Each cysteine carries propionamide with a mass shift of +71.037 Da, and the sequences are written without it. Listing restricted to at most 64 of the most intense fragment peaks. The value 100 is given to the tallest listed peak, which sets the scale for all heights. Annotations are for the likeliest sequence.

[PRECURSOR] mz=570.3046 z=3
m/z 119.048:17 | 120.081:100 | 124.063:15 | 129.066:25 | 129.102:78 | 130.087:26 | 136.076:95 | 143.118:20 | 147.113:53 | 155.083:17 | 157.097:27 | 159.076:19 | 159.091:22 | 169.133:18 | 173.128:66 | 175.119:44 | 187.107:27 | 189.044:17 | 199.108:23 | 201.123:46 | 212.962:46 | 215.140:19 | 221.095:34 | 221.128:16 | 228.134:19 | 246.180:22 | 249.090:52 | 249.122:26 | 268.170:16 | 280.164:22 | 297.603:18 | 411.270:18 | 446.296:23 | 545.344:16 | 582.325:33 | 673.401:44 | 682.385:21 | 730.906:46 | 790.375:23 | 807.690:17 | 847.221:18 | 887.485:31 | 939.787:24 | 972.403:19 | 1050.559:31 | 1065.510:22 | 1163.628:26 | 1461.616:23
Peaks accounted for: y1 +K (147.113); y4 +ELR (545.344); y5 +Q (673.401); y7 +DV (887.485); y8 +Y (1050.559); y9 +L (1163.628); y9++ (582.325); y11++ +TV (682.385); y12++ +P (730.906); b2 +M[Oxidation]T (249.090); y1-H2O (129.102); y1-NH3 (130.087); a2 (221.095); imm(Y) (136.076)
Rank 1: M[Oxidation]TPTVLYDVQELRK (confidence 99%)
Mods: oxidation on M1
Explained intensity: 39%
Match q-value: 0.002
From protein: Annexin A4 (ANXA4, P13214)
Taxon: Bos taurus
Observed mass: 1707.892 Da

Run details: This sample is of Bos taurus origin. Sample details: strain: German Holstein; material: kidney cortex and medulla; medium: total mixed ration, 15% crude protein. For digestion, trypsin was used. Instrument for these spectra: Q Exactive HF.